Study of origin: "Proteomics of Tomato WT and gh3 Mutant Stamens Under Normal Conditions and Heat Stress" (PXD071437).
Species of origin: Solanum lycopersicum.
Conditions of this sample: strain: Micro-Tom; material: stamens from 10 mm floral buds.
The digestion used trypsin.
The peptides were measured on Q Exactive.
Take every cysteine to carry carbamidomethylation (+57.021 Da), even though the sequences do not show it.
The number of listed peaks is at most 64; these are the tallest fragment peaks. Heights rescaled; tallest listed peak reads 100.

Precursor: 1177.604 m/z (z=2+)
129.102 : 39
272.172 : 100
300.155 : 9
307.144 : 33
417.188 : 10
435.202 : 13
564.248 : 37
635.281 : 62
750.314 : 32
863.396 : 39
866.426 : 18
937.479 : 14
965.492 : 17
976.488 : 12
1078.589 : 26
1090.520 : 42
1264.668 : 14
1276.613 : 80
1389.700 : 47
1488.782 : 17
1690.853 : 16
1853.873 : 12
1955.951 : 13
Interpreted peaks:
129.102 y1-H2O
300.155 int. LDA
307.144 y2
435.202 y3
564.248 y4
635.281 y5
750.314 y6
863.396 y7
866.426 b8
965.492 b9
976.488 y8
1078.589 b10
1090.520 y9
1264.668 b12
1276.613 y11
1389.700 y12
1488.782 y13
1690.853 y15
1853.873 y16
Best hit: KIASTYSDVISVNILDAEQCK [high, 99%]
PTMs: only the fixed ones
Elemental formula: C101H168N26O36S
Bonds covered: 13 of 20
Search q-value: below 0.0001
Neutral mass: 2353.193 Da
Order not shown by the fragments: K1-T5, S7-D8, S11-V12, C20-K21